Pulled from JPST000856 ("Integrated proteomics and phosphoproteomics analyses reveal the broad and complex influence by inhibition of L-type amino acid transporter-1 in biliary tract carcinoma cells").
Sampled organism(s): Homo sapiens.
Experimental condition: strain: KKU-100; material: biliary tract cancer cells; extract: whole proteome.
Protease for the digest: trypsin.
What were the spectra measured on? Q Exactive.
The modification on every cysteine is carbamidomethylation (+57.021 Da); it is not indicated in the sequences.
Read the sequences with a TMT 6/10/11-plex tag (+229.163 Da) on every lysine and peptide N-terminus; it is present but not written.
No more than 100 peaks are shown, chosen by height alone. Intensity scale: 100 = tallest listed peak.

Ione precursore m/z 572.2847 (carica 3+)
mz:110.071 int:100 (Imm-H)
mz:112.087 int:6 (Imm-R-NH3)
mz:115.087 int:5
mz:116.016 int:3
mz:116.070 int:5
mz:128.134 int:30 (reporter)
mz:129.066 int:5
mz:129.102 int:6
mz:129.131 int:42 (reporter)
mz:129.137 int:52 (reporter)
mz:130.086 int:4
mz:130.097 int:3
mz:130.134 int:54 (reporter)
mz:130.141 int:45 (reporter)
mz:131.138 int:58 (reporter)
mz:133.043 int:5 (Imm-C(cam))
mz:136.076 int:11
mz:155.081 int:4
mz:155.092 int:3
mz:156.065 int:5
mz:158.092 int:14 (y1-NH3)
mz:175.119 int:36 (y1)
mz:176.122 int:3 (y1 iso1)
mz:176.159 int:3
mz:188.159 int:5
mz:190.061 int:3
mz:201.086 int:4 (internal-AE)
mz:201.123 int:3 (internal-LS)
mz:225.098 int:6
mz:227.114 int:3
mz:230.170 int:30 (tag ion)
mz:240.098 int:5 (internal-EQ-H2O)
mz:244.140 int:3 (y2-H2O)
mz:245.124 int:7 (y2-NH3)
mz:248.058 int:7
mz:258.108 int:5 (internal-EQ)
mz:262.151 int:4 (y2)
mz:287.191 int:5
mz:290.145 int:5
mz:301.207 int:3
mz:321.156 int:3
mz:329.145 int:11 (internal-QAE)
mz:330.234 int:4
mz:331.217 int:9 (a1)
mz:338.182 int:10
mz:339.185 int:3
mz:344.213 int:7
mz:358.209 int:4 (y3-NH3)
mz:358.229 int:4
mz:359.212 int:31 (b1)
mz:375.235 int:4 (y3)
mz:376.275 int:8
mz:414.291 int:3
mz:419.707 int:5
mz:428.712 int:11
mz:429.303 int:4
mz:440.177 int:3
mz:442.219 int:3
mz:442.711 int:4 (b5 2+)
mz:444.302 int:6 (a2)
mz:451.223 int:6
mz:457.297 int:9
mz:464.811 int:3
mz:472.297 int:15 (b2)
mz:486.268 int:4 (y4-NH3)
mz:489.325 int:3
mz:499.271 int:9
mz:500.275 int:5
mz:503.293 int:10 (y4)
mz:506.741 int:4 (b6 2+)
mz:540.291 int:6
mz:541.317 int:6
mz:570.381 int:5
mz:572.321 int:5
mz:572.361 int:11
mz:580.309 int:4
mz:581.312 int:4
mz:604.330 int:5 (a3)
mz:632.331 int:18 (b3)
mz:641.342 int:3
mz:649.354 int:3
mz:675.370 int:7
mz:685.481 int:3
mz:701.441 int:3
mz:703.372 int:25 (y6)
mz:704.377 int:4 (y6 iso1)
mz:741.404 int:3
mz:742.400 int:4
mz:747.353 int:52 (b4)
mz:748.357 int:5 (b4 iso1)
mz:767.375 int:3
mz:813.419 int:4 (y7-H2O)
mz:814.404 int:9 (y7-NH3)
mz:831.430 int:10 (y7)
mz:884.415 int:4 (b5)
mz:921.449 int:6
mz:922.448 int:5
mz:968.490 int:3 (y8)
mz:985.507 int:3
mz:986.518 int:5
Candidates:
1. EICDHQAEQLSR (0.99)
Elemental formula: C67[13C]4H116N21[15N]O25S; Theoretical neutral mass: 1713.8307 Da; Error: +0.9 ppm; Explained intensity: 72%; Backbone bonds with an ion: 10 of 11; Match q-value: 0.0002; Observed mass: 1713.832 Da; Residues whose order the peaks leave open: A7-E8